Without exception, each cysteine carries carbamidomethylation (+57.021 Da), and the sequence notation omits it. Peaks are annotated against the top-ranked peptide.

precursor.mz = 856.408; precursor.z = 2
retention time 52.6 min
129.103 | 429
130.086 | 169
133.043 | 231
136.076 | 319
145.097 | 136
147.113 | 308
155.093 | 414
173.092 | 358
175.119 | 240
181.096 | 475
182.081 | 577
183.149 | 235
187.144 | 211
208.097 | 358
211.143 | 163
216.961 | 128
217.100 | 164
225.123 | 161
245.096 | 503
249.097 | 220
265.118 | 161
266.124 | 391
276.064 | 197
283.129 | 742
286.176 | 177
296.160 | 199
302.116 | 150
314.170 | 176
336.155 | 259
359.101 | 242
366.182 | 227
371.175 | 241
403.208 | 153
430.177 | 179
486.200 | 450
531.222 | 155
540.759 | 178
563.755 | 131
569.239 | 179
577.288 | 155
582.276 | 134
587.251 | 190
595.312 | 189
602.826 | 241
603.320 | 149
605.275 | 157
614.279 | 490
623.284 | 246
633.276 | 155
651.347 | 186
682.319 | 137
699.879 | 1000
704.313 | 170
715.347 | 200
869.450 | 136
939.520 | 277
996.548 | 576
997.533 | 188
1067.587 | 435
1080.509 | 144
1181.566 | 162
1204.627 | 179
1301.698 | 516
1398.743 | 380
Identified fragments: 182.081 is y(1) +Y, 283.129 is y(2) +T, 1181.566 is y(10), 245.096 is b(2) +MP[Oxidation], 302.116 is b(3) +G, 430.177 is b(4) +Q, 531.222 is b(5) +T, 869.450 is b(8) +KPL, 623.284 is b(11)^2+ +CDT, 715.347 is b(13)^2+ +LA, 265.118 is y(2)-H2O, 336.155 is y(3)-H2O, 563.755 is b(10)-H2O^2+, 614.279 is b(11)-H2O^2+, 217.100 is a(2), 286.176 is int TLA, 371.175 is int PLC, 486.200 is int PLCD, 587.251 is int PLCDT, 133.043 is C(cam) immonium, 136.076 is Y immonium
Putative peptide: MP[Oxidation]GQTKPLCDTLATY (prob. 75%); or M[Oxidation]PGQTKPLCDTLATY (prob. 25%)
Localization is not certain.
Taxon: Mus musculus; Precursor neutral mass: 1710.801 Da

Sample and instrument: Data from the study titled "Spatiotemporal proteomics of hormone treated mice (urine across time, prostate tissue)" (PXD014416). Organism(s): Mus musculus. Conditions of this sample: material: prostate; treatment: untreated; time: 8 weeks. Digestion protease: trypsin. These are HCD spectra acquired on Q Exactive.